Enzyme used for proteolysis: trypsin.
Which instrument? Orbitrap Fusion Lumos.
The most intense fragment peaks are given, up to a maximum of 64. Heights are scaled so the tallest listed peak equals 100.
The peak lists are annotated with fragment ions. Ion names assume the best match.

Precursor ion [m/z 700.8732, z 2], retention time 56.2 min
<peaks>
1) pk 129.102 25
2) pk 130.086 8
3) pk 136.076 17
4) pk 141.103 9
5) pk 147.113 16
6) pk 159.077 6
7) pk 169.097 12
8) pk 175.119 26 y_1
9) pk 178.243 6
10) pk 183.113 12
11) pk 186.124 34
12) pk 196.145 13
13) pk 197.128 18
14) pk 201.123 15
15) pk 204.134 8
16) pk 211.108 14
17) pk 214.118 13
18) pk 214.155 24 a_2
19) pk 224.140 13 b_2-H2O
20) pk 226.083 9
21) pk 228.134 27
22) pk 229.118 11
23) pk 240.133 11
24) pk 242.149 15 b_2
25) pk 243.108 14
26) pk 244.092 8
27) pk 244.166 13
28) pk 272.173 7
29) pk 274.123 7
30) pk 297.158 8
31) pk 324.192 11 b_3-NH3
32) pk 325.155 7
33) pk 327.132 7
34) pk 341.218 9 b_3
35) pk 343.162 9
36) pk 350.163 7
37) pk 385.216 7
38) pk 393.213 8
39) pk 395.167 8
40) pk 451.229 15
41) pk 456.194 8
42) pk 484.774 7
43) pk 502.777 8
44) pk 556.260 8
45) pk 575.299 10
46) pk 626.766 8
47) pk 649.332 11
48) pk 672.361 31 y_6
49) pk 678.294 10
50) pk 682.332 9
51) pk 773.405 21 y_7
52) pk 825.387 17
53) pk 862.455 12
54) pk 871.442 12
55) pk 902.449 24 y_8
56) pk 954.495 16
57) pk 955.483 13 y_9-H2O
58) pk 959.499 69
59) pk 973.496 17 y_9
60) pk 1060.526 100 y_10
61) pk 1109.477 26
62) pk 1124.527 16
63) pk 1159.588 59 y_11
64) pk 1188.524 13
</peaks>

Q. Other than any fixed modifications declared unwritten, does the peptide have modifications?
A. No, none to report.

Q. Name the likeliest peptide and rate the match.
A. QLVSAETPTEVAR
Match confidence: secure

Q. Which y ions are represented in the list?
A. y1, y6, y7, y8, y9, y10 and y11.